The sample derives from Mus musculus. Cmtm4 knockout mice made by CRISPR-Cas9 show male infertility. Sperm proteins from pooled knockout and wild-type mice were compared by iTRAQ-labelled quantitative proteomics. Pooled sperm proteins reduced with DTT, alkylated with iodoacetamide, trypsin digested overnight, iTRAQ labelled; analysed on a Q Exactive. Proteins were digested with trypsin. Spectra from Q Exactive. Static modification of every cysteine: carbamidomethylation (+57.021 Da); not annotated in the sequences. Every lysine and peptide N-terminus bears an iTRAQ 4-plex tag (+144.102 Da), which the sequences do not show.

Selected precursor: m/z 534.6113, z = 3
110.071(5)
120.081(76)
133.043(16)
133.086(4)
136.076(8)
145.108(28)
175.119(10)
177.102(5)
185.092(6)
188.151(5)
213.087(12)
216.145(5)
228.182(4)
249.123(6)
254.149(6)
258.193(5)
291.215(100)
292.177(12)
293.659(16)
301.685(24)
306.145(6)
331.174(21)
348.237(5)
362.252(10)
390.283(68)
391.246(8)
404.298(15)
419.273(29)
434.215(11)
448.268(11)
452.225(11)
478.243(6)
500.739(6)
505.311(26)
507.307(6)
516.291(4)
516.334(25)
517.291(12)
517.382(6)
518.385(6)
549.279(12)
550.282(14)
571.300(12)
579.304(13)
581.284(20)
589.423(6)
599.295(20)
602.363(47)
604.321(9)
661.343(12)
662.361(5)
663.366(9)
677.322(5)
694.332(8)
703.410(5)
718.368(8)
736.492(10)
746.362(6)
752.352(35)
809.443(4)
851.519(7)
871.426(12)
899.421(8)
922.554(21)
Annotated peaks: y(1) +K at 291.215, y(2) +V at 390.283, y(3) +D at 505.311, y(4) +P at 602.363, y(4) 2+ at 301.685, y(5) +T at 703.410, b(1) +F at 292.177, b(2) +V at 391.246, b(3) +G at 448.268, b(6) +SCG at 752.352, b(7) +F at 899.421, b(4)-H2O at 517.291, b(5)-H2O at 677.322, a(7) at 871.426, PD-CO internal at 185.092, PD internal at 213.087, FT internal at 249.123, GFT internal at 306.145, imm F at 120.081, imm C(cam) at 133.043, cleaved tag at 145.108
Interpretation: FVGSCGFTPDVK, 99%
Modifications: only the fixed ones
Error: -2.6 ppm
Share of listed intensity explained: 55%
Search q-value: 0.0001
Neutral mass: 1600.812 Da
Residues whose order the peaks leave open: S4-G6